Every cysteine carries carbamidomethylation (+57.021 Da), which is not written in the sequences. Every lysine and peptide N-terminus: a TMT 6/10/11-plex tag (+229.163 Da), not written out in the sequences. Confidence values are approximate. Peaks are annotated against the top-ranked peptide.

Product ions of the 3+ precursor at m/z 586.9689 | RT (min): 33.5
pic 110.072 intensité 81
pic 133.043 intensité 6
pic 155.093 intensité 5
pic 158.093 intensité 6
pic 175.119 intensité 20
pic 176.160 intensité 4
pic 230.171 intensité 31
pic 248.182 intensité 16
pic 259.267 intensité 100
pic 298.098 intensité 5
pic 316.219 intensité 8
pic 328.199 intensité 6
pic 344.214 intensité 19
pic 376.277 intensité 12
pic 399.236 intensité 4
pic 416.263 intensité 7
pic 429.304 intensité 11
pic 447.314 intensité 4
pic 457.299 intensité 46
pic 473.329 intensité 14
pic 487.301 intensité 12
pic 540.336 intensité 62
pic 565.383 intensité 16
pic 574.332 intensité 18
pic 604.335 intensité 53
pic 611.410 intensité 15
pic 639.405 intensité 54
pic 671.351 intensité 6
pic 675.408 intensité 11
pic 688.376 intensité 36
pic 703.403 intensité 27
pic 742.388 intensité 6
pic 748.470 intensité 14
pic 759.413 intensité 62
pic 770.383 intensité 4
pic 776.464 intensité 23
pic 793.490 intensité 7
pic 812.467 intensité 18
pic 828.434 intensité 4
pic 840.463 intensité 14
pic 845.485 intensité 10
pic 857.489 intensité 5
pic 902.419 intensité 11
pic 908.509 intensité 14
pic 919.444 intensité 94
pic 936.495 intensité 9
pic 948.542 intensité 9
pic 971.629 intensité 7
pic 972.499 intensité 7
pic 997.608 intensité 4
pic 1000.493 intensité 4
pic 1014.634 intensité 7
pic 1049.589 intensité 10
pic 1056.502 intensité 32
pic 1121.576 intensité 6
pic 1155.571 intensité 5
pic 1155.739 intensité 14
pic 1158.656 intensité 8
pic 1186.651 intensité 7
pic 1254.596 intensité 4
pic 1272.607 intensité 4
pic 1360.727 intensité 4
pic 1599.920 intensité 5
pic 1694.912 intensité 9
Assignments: [(175.119, "y1"), (416.263, "y4"), (487.301, "y5"), (574.332, "y6"), (688.376, "y7"), (759.413, "y8"), (919.444, "y9"), (1056.502, "y10"), (1155.571, "y11"), (344.214, "b1"), (457.299, "b2"), (604.335, "b3"), (703.403, "b4"), (840.463, "b5"), (1000.493, "b6"), (1272.607, "b9"), (158.093, "y1-NH3"), (328.199, "y3-NH3"), (399.236, "y4-NH3"), (671.351, "y7-NH3"), (742.388, "y8-NH3"), (902.419, "y9-NH3"), (540.336, "b3-CH4SO"), (639.405, "b4-CH4SO"), (776.464, "b5-CH4SO"), (936.495, "b6-CH4SO"), (1121.576, "b8-CH4SO"), (1254.596, "b9-H2O"), (316.219, "a1"), (429.304, "a2"), (675.408, "a4"), (812.467, "a5"), (972.499, "a6"), (298.098, "int HC"), (110.072, "imm H"), (133.043, "imm C(cam)"), (230.171, "intact tag")]
Sequence: NLM[+15.9949]VHCANSAAGLR
P(correct): 0.99
Modified residues: oxidation on M3; Monoisotopic mass: 1757.8868 Da; Bonds covered: 11 of 13; Organism: Bacillus subtilis; Neutral mass: 1757.885 Da

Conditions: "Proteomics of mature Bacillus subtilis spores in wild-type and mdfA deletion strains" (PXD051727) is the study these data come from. Biological source: Bacillus subtilis PY79. Sample details: strain: PY79; material: mature spores; extract: high pH reversed-phase peptide fraction; fraction: 5. The digestion used trypsin. Instrument | Orbitrap Fusion.